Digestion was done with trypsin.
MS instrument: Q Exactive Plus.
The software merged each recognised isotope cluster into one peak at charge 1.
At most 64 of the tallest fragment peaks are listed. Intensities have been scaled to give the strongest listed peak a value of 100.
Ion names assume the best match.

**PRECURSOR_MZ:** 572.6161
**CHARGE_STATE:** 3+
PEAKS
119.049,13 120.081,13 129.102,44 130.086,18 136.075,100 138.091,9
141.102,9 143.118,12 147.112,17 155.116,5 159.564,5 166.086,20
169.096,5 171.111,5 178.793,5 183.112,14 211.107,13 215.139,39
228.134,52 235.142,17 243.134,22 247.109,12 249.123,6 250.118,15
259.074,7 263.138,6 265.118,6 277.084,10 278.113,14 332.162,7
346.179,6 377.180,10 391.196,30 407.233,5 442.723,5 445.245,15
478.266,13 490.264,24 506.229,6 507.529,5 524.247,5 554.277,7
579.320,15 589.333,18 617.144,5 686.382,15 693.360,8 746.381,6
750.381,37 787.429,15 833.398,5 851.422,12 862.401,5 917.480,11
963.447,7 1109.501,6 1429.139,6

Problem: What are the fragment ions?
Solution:
- immonium Y, 136.08
- b2, 228.13
- y1-H2O, 129.10
- y7, 750.38
- b3, 391.20
- b4, 490.26
- b5, 589.33
- y1-NH3, 130.09
- y1, 147.11
- int. YV-CO, 235.14
- y7-CH4SO, 686.38
- int. NY-CO, 250.12
- y8-CH4SO, 787.43
- y5, 579.32
- int. NY, 278.11
- b2-NH3, 211.11
- y4, 478.27
- y8, 851.42
- int. VM(+15.99), 247.11
- int. NYV, 377.18
- int. M(+15.99)E, 277.08
- y6, 693.36
- int. AM(+15.99)I, 332.16
- int. M(+15.99)E-H2O, 259.07
- y9-NH3, 963.45
- int. YV, 263.14
- int. VVM(+15.99), 346.18
- y10-H2O, 1109.50
- y3, 407.23

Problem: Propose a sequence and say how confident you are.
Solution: {"LNYVVM(+15.99)ETGNTAM(+15.99)IK": "secure, 99%"}